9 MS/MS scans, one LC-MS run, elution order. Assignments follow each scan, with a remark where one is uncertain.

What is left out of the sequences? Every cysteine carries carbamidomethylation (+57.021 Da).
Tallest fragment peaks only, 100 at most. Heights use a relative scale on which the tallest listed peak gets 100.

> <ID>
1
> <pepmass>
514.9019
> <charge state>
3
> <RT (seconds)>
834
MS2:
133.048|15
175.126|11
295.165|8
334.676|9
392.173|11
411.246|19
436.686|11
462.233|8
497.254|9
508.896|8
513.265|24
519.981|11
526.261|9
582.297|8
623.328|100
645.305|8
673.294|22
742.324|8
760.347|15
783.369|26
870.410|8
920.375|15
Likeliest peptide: RVEQCSCPDVHR (strong)
Backbone bonds with an ion: 3 of 11
Annotated peaks: {"y3": 411.246, "y5": 623.328, "y6": 783.369, "b6": 760.347, "b7": 920.375, "b6-H2O": 742.324, "precursor-H2O+++": 508.896}

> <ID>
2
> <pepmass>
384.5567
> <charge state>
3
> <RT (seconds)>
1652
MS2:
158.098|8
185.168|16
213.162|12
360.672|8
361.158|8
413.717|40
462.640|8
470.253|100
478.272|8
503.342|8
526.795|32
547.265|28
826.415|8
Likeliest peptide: LVIKQEYMK (moderate)
Annotated peaks: {"y6": 826.415, "y6++": 413.717, "y7++": 470.253, "b2": 213.162, "a2": 185.168}

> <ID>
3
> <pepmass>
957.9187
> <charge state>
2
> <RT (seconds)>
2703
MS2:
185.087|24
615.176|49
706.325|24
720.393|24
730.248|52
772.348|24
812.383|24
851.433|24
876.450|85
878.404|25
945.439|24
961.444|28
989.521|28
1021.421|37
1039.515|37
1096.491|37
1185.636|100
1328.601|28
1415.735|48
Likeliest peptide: CDSHDDPVLGLVSGQCR (strong)
Backbone bonds with an ion: 5 of 16
Annotated peaks: {"y6": 706.325, "y8": 876.450, "y9": 989.521, "y11": 1185.636, "b5": 615.176, "b9-H2O": 1021.421}

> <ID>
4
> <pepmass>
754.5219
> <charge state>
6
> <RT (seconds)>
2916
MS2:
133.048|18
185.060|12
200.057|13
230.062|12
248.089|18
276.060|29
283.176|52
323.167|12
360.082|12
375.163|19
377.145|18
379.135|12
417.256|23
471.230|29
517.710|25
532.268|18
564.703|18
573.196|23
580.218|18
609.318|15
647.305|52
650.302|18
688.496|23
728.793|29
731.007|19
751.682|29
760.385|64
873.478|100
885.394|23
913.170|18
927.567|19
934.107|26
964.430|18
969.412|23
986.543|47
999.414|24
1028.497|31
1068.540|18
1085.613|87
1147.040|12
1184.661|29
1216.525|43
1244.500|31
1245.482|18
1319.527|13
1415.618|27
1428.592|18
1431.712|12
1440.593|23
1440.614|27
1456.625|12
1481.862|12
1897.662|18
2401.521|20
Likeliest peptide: CDTCSQQHQVPVPGKPGGHGIHCEVCDHCVVLLLDDLER (strong)
Backbone bonds with an ion: 10 of 38
Annotated peaks: {"y4": 532.268, "y5": 647.305, "y6": 760.385, "y7": 873.478, "y8": 986.543, "y9": 1085.613, "y24+++": 934.107, "b2": 276.060, "b10": 1244.500, "b12": 1440.593, "b9-NH3++": 564.703, "precursor-NH3^6": 751.682, "int. PGK": 283.176}

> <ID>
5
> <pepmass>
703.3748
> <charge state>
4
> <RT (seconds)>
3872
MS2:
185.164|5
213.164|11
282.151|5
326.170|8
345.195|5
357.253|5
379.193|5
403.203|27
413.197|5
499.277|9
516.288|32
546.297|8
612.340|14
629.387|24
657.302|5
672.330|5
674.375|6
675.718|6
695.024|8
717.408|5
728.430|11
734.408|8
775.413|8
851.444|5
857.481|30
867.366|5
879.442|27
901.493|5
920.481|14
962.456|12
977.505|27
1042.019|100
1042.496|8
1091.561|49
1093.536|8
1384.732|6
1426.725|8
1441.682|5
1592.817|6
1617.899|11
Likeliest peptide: YAFLLHGYQPVHPSFPVEVLINGGR (strong)
Backbone bonds with an ion: 8 of 24
Annotated peaks: {"y4": 403.203, "y5": 516.288, "y7": 728.430, "y8": 857.481, "y13": 1384.732, "b9": 1093.536, "b12": 1426.725, "b15++": 879.442, "b17++": 977.505, "b18++": 1042.019, "b18+++": 695.024, "b19++": 1091.561, "y6-NH3": 612.340, "b14-H2O": 1592.817, "int. PVE": 326.170}

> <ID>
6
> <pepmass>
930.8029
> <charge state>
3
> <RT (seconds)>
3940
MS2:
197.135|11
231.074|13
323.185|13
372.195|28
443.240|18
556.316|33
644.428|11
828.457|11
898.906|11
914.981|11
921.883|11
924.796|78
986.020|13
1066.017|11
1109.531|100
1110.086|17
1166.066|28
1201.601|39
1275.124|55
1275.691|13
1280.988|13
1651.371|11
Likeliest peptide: QLFALSCAAEEQGMLPEDLSGVIRR (strong)
Backbone bonds with an ion: 7 of 24
Annotated peaks: {"y16++": 914.981, "y18++": 986.020, "y19++": 1066.017, "y20++": 1109.531, "y21++": 1166.066, "y22++": 1201.601, "y23++": 1275.124, "b3-NH3": 372.195, "b5-NH3": 556.316, "precursor-H2O+++": 924.796}

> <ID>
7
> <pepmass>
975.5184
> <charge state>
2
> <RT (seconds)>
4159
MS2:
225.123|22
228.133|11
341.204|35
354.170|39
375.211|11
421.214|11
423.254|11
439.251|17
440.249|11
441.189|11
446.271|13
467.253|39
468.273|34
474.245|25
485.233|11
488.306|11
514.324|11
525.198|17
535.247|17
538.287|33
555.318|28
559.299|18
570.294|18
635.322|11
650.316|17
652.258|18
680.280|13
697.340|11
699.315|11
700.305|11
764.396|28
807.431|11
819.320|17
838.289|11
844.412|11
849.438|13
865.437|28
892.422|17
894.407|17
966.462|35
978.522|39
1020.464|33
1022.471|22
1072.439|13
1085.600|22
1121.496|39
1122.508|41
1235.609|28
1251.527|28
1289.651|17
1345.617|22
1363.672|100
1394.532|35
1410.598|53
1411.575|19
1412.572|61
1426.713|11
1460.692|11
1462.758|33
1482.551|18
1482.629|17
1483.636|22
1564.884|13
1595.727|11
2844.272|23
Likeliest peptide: INLFVGAEQLTNQDFLK (strong)
Backbone bonds with an ion: 7 of 16
Annotated peaks: {"y6": 764.396, "y7": 865.437, "y8": 978.522, "y10": 1235.609, "y12": 1363.672, "y13": 1462.758, "b2": 228.133, "b10": 1085.600, "y11-NH3": 1289.651}

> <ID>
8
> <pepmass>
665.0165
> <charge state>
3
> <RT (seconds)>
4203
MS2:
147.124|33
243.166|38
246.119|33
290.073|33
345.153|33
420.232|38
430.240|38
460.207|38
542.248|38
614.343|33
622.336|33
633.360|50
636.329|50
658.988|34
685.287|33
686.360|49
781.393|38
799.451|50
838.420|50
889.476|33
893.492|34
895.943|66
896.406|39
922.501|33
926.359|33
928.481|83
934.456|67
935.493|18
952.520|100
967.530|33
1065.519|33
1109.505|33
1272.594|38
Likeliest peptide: ALCLDLLELNTTNEVFK (strong)
Backbone bonds with an ion: 6 of 16
Annotated peaks: {"y5": 636.329, "y7": 838.420, "b3": 345.153, "b6": 686.360, "b7": 799.451, "b8": 928.481, "y8-H2O": 934.456, "y15-H2O++": 895.943}

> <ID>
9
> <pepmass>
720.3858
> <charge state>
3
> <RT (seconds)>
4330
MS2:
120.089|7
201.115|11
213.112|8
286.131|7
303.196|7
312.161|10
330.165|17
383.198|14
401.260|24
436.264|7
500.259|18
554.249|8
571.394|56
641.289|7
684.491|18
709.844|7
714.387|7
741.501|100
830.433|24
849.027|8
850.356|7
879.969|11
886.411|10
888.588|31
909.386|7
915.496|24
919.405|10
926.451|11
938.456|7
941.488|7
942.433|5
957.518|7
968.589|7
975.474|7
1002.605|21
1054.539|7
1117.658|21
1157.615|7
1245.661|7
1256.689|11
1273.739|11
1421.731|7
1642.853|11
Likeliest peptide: DLTAVSNNAGVDNFGLGLLLR (strong)
Backbone bonds with an ion: 8 of 20
Annotated peaks: {"y5": 571.394, "y7": 741.501, "y9": 1002.605, "y10": 1117.658, "y12": 1273.739, "y16++": 830.433, "y17++": 879.969, "y18++": 915.496, "b3": 330.165, "b9": 886.411, "y12-NH3": 1256.689, "y16-NH3": 1642.853, "y19-NH3++": 957.518, "b3-H2O": 312.161, "b4-H2O": 383.198, "precursor-H2O+++": 714.387}

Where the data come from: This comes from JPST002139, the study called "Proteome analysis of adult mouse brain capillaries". Sampled organism(s): Mus musculus. Experimental condition: time: adult. The peptides come from proteins digested with trypsin. Recorded on TripleTOF 5600.